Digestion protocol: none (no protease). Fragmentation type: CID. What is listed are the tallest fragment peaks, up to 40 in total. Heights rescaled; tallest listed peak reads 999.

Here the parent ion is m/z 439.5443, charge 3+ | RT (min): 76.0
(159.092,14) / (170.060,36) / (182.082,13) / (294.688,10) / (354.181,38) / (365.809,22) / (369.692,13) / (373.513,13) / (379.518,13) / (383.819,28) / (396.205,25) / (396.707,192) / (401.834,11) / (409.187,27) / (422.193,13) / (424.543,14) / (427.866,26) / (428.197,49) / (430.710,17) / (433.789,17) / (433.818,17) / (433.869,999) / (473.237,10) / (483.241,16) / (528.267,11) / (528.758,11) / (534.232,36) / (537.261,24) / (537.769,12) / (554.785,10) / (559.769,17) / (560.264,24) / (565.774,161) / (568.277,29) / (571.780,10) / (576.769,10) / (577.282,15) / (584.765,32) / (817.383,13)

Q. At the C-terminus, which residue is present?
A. That is tyrosine (Y).

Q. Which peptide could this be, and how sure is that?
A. WGQKPWSQHY [99%]

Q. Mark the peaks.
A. 433.869 is p-NH3^3; 565.774 is y9^2; 534.232 is y4; 568.277 is b9^2; 409.187 is y6^2; 537.261 is y8^2; 559.769 is b9-NH3^2; 483.241 is b4-NH3; 159.092 is imm W; 182.082 is y1; 473.237 is y7^2

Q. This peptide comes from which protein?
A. Heterogeneous nuclear ribonucleoprotein U (HNRNPU, Q00839), residues 811 to 820.

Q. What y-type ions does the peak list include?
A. y1, y4, y6, y7, y8 and y9.